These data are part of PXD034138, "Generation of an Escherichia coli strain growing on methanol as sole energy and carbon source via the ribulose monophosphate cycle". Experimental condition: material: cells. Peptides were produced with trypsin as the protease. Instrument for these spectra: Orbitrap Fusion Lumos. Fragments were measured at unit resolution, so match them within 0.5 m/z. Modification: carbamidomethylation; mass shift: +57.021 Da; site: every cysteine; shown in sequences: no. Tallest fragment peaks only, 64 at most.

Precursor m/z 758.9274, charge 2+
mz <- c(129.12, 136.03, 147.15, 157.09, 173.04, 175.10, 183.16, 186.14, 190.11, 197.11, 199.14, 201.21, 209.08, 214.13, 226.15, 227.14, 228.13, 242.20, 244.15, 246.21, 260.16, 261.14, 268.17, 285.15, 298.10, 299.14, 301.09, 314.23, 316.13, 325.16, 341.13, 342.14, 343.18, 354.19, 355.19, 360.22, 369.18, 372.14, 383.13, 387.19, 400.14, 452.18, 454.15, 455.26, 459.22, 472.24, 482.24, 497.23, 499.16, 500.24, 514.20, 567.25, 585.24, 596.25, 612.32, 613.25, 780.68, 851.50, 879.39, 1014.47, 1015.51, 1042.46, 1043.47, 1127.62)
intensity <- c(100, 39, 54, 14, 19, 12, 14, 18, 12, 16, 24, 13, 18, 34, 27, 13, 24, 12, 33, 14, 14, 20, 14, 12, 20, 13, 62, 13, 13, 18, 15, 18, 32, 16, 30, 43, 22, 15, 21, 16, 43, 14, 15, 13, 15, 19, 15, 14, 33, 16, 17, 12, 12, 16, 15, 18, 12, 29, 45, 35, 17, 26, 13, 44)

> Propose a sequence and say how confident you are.
VNERIPVAYLTNK (prob. 0.99)

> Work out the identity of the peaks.
129.12: y(1)-H2O, 136.03: Imm-Y, 147.15: y(1), 186.14: a(2), 197.11: b(2)-NH3, 214.13: b(2), 244.15: y(2)-NH3, 261.14: y(2), 325.16: b(3)-H2O, 343.18: b(3), 355.19: y(6)++ or b(6)++, 482.24: b(4)-NH3, 499.16: b(4), 612.32: b(5), 879.39: b(8), 1042.46: b(9), 1043.47: b(9) isotope

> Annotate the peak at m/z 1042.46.
Identity of m/z 1042.46: b(9) - the first 9 residues (VNERIPVAY), charge 1+.

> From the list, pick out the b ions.
b2, b3, b4, b5, b8 and b9.